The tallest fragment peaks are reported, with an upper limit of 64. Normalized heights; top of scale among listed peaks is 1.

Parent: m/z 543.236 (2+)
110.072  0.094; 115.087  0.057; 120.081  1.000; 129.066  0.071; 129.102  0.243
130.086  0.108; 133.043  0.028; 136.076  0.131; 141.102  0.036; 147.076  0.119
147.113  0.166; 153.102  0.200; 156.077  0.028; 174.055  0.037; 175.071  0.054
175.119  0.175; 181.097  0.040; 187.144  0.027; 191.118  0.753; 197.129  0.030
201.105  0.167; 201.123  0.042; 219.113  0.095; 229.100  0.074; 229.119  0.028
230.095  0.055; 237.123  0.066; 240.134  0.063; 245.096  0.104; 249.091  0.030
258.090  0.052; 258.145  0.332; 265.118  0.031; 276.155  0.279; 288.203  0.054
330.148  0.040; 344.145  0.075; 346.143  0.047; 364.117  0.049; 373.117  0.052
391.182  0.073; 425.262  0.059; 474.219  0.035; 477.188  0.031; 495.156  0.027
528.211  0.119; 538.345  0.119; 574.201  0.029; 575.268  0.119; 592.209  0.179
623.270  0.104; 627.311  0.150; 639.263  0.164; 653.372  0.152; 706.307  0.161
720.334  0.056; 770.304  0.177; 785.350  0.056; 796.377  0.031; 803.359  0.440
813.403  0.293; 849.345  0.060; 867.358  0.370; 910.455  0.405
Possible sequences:
- AFPMTM[Oxidation]DEK | more likely than not
- AFPM[Oxidation]TMDEK | less likely
Localization is not certain.
Measured neutral mass: 1084.457 Da
Identified fragments for the first candidate: 120.081 = imm. F; 191.118 = a2; 803.359 = y7-CH4SO; 867.358 = y7; 258.145 = y2-H2O; 276.155 = y2; 129.102 = y1-H2O; 592.209 = internal PMTM[Oxidation]D; 770.304 = y6; 201.105 = internal PM-CO; 147.113 = y1; 639.263 = y5; 706.307 = y6-CH4SO; 575.268 = y5-CH4SO; 130.086 = y1-NH3; 219.113 = b2; 229.100 = internal PM; 391.182 = y3; 849.345 = y7-H2O; 364.117 = internal TM[Oxidation]D; 330.148 = internal PMT; 474.219 = y4-CH4SO; 249.091 = internal TM[Oxidation]; 495.156 = internal MTM[Oxidation]D

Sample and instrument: Organisms in this study: Spodoptera frugiperda and Trichoplusia ni. The sample: strain: Sf21; material: cells; extract: tryptic peptides, high pH reversed-phase prefractionated; method: MaxQuant Andromeda peak list, HCD FTMS. Digestion of the proteins employed trypsin. Note that fragments of known charge are reported as if singly charged.